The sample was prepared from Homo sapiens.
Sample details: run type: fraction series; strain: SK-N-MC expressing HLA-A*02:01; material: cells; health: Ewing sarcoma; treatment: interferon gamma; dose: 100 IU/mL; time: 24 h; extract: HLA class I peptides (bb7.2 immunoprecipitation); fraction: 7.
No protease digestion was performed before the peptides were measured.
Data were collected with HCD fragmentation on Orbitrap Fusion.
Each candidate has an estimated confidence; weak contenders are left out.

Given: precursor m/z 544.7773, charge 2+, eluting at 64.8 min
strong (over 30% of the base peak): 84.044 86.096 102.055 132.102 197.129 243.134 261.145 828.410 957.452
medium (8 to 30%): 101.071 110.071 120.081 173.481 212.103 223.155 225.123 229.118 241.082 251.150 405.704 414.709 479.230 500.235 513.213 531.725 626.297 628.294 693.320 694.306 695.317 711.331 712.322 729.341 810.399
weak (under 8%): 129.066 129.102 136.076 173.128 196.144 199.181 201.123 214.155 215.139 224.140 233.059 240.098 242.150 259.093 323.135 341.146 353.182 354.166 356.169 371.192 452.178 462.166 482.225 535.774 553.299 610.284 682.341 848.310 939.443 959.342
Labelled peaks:
y1	132.102
y2	261.145
b2	242.150
b3	371.192
b4	500.235
b5	628.294
b6	729.341
b7	828.410
b8	957.452
y2-H2O	243.134
b2-H2O	224.140
b2-NH3	225.123
b3-H2O	353.182
b3-NH3	354.166
b4-H2O	482.225
b5-H2O	610.284
b6-H2O	711.331
b7-H2O	810.399
b8-H2O	939.443
a1	101.071
a2	214.155
parent-H2O 2+	535.774
TV-CO internal	173.128
TV internal	201.123
VE internal	229.118
EE-H2O internal	241.082
EE internal	259.093
imm(E-H2O)	84.044
imm(L/I)	86.096
imm(E)	102.055
Match: QLEEQTVEL
Certainty: very high
Next best: -
Modifications: none
Error: +0.3 ppm
Intensity explained: 64%
Protein match: DNA repair protein RAD50 (RAD50, Q92878)
Residues: 886-894
Observed mass: 1087.540 Da